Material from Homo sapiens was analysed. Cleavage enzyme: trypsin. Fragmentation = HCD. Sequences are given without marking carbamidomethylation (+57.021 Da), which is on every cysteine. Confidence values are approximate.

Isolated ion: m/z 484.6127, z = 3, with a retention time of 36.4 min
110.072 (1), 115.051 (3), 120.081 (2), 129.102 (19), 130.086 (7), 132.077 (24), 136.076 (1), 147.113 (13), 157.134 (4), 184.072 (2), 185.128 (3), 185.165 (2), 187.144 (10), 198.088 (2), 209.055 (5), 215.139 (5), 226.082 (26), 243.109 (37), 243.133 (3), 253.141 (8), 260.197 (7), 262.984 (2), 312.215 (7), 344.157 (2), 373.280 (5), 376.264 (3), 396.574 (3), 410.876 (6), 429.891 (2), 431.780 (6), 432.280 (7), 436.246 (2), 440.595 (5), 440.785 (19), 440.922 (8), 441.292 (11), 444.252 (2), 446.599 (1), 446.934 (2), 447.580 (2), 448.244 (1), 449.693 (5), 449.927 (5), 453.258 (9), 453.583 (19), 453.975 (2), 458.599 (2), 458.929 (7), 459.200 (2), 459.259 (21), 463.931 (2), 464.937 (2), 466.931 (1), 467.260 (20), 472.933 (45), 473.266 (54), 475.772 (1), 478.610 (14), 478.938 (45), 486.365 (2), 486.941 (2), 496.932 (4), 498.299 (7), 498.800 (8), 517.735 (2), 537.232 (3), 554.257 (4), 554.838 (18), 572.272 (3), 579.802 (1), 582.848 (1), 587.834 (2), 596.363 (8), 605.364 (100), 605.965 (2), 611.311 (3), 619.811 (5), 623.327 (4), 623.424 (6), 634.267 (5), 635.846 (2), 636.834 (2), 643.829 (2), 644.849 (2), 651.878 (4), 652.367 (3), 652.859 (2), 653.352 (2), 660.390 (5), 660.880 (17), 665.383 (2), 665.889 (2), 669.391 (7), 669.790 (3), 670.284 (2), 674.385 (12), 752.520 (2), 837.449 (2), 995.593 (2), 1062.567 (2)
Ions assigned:
147.113	y1
260.197	y2
373.280	y3
187.144	y3^2+
486.365	y4
623.424	y5
312.215	y5^2+
376.264	y6^2+
440.785	y7^2+
995.593	y8
498.299	y8^2+
554.838	y9^2+
605.364	y10^2+
669.391	y11^2+
446.599	y11^3+
243.109	b2
344.157	b3
572.272	b5
129.102	y1-H2O
130.086	y1-NH3
431.780	y7-H2O^2+
596.363	y10-H2O^2+
660.390	y11-H2O^2+
660.880	y11-NH3^2+
226.082	b2-NH3
554.257	b5-H2O
644.849	b11-NH3^2+
478.610	parent-H2O^3+
478.938	parent-NH3^3+
215.139	internal TL
110.072	Imm-H
432.280	y7-H2O^2+ isotope
446.934	y11^3+ isotope
498.800	y8^2+ isotope
Suggested sequence: NQTLDEKHLLLK - very high, 99%
Elemental formula: C64H110N18O20 | Bond coverage: 11 of 11 | Organism: Homo sapiens